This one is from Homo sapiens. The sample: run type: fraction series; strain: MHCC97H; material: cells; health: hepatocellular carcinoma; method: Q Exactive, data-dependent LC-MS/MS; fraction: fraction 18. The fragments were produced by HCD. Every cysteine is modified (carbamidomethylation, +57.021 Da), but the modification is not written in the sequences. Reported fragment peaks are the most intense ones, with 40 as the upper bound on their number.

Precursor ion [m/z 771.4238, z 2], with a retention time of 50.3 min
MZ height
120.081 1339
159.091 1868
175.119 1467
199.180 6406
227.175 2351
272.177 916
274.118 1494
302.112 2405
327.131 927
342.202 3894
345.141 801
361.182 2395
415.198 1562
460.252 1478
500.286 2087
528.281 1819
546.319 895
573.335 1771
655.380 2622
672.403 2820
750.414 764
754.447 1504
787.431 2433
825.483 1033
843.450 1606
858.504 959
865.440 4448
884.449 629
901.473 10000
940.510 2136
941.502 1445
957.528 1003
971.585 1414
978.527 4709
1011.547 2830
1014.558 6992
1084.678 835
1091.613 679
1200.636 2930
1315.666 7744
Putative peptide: LIDWINDVLVGER [90%]
Modified residues: none | Monoisotopic mass: 1540.8249 Da | Intensity explained: 69% | Protein's organism: Homo sapiens
Fragment assignments: immonium W = 159.091; y1+ = 175.119; a2+ = 199.180; b2+ = 227.175; internal DW-CO = 274.118; internal DW = 302.112; b3+ = 342.202; y3+ = 361.182; internal IDW = 415.198; y4+ = 460.252; a4+ = 500.286; b4+ = 528.281; y5+ = 573.335; y6-NH3+ = 655.380; y6+ = 672.403; y7+ = 787.431; y8-NH3+ = 884.449; y8+ = 901.473; y9+ = 1014.558; y10+ = 1200.636; y11+ = 1315.666